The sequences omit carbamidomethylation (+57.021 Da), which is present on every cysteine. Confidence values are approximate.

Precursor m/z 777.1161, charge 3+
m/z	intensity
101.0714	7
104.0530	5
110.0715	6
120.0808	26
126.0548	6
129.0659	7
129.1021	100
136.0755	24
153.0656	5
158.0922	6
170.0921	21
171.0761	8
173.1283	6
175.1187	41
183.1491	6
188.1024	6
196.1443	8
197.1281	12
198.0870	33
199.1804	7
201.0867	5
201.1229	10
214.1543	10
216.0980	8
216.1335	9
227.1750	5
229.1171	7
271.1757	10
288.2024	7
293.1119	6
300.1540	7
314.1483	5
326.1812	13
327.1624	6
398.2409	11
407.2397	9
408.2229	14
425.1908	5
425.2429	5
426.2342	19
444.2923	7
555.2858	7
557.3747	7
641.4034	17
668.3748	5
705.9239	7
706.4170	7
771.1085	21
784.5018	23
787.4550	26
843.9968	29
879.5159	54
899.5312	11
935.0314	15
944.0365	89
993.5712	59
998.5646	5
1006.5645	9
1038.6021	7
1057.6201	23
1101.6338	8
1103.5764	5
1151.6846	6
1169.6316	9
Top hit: QSKVEALYELLRDQVLGVLR (99%)
Bond coverage: 14 of 19
Species: Homo sapiens
Order not shown by the fragments: Q1-S2, L10-R12, Q14-V15, G17-V18
Ions assigned:
101.0714,a1
136.0755,imm. Y
158.0922,y1-NH3
175.1187,y1
188.1024,a2
198.0870,b2-H2O
199.1804,internal-LL-CO
201.0867,internal-EA
201.1229,internal-VE-CO
216.0980,b2
216.1335,internal-SK
227.1750,internal-LL
229.1171,internal-VE
271.1757,y2-NH3
288.2024,y2
293.1119,internal-YE
300.1540,internal-VEA
326.1812,b3-H2O
327.1624,b3-NH3
398.2409,internal-QVLG
426.2342,b4-NH3
444.2923,y4
557.3747,y5
641.4034,y11 2+
705.9239,y12 2+
771.1085,p-H2O 3+
784.5018,y7
787.4550,y13 2+
843.9968,y14 2+
879.5159,y15 2+
899.5312,y8
935.0314,y16-H2O 2+
944.0365,y16 2+
993.5712,y17 2+
1038.6021,y9-NH3
1057.6201,y18 2+
1151.6846,y10-NH3

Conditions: organism=Homo sapiens. Sample conditions: material: primary fibroblasts; treatment: interleukin 1-beta; extract: cytoplasmic fraction; method: Q Exactive, data-dependent, label-free. Peptides were produced with trypsin as the protease. Acquired with HCD fragmentation.